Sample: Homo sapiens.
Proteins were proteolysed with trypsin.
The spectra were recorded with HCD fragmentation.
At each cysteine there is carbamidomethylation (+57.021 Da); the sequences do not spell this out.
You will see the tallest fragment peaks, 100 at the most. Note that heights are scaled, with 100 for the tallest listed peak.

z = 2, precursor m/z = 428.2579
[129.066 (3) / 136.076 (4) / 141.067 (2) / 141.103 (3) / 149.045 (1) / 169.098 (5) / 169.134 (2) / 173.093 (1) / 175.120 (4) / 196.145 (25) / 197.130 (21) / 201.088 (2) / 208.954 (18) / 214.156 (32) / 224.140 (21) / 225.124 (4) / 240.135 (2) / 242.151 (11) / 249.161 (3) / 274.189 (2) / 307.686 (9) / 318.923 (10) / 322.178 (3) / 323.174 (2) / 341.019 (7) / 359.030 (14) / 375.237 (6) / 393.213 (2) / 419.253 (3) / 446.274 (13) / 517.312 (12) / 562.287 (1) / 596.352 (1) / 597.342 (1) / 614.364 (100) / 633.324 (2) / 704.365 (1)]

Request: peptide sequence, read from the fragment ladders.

Taking the precursor at m/z 428.2579 with its charge of 2+, we get a neutral mass of 854.501 Da.

y-ion series, C-terminus onward, starting at 19.018 (water plus a proton):
y1 175.120: +156.102 = R
y2 274.189: +99.069 = V
y3 375.237: +101.048 = T
y4 446.274: +71.037 = A
y5 517.312: +71.038 = A
y6 614.364: +97.052 = P
MH+ exceeds the last y ion by 241.14, corresponding to a gap, perhaps L/I + Q

Combined: [241.14]PAATVR. These steps give only the mass of each gap.

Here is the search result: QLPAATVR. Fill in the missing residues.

QL weighs 241.143, for the gap of 241.14.
Total: 854.497 Da calculated, 854.501 Da from the precursor.

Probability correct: 99%
Peak identities:
| m/z | ion |
|---|---|
| 175.120 | y1 +R |
| 274.189 | y2 +V |
| 375.237 | y3 +T |
| 446.274 | y4 +A |
| 517.312 | y5 +A |
| 614.364 | y6 +P |
| 307.686 | y6^2+ |
| 242.151 | b2 +QL |
| 596.352 | y6-H2O |
| 597.342 | y6-NH3 |
| 224.140 | b2-H2O |
| 225.124 | b2-NH3 |
| 322.178 | b3-NH3 |
| 393.213 | b4-NH3 |
| 214.156 | a2 |
| 419.253 | precursor-H2O^2+ |
| 141.103 | internal PA-CO |
| 169.098 | internal PA |
| 173.093 | internal AT |
| 240.135 | internal PAA |